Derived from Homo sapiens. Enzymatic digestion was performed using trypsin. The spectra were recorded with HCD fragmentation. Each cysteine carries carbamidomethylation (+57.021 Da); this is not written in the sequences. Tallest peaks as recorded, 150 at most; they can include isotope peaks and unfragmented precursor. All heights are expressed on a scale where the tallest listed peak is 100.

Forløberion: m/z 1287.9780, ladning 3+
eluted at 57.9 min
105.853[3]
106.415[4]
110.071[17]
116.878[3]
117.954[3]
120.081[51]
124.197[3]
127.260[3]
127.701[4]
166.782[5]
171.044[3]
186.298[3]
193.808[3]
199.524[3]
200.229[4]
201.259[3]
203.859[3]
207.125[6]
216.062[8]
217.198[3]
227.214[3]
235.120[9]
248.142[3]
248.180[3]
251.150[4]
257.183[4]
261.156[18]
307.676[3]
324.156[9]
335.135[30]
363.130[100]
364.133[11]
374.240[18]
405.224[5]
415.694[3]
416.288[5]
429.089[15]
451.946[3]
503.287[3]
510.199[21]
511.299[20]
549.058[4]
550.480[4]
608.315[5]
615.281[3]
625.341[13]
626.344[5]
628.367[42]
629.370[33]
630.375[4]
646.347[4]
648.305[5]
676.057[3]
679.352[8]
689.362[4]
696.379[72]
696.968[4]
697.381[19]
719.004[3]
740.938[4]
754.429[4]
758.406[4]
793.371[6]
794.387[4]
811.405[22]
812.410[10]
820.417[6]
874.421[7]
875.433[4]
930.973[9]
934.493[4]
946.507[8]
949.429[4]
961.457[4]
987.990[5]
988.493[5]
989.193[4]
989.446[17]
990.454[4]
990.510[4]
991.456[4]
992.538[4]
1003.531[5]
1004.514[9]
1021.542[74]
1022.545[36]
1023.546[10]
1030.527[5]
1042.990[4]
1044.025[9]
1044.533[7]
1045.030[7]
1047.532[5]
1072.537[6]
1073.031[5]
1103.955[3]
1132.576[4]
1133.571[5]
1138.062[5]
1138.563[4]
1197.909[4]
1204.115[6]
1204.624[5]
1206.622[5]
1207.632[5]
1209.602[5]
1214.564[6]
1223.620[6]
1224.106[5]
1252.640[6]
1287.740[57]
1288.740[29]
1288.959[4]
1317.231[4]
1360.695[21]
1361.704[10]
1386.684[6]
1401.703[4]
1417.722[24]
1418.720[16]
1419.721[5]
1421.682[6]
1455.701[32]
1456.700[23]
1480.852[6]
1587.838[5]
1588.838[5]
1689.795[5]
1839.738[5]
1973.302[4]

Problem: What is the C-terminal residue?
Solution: K = lysine.

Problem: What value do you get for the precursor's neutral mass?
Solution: 3860.912 Da [(m/z − 1.00728) × 3].

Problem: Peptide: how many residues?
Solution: Number of residues: 37.

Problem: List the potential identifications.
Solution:
  [+43.0058]-GDFFPPERPQQLPHGLGGIGMGLGPGGQPIDANHLNK (99%)

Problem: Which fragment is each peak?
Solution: y2 +NK (261.156) | y3 +L (374.240) | y4 +H (511.299) | y5 +N (625.341) | y6 +A (696.379) | y7 +D (811.405) | y9 +PI (1021.542) | y11 +GQ (1206.622) | y13 +PG (1360.695) | y14 +G (1417.722) | y16 +GL (1587.838) | y25(2+) (1204.115) | b2 +[+43.0058]-GD (216.062) | b3 +F (363.130) | b4 +F (510.199) | b8 (989.446) | b10 +PQ (1214.564) | b12 +QL (1455.701) | b19(2+) (1044.025) | b20(2+) +G (1072.537) | b21(2+) +M (1138.062) | y5-NH3 (608.315) | y6-NH3 (679.352) | y7-NH3 (794.387) | y9-H2O (1003.531) | y9-NH3 (1004.514) | y10-NH3 (1132.576) | a3 (335.135) | a8 (961.457) | int. PH-CO (207.125) | int. PH (235.120) | int. HL (251.150) | int. PPE (324.156) | int. LPHG (405.224) | int. PIDANH (648.305) | imm(H) (110.071) | imm(F) (120.081) | b3 M+1 (364.133) | y5 M+1 (626.344) | y6 M+1 (697.381) | y7 M+1 (812.410) | b8 M+1 (990.454) | b8 M+2 (991.456) | y9 M+1 (1022.545) | y9 M+2 (1023.546) | b19(2+) M+1 (1044.533) | b19(2+) M+2 (1045.030) | b20(2+) M+1 (1073.031) | y10-NH3 M+1 (1133.571) | b21(2+) M+1 (1138.563) | y25(2+) M+1 (1204.624) | y11 M+1 (1207.632) | y13 M+1 (1361.704) | y14 M+1 (1418.720) | y14 M+2 (1419.721) | b12 M+1 (1456.700) | y16 M+1 (1588.838)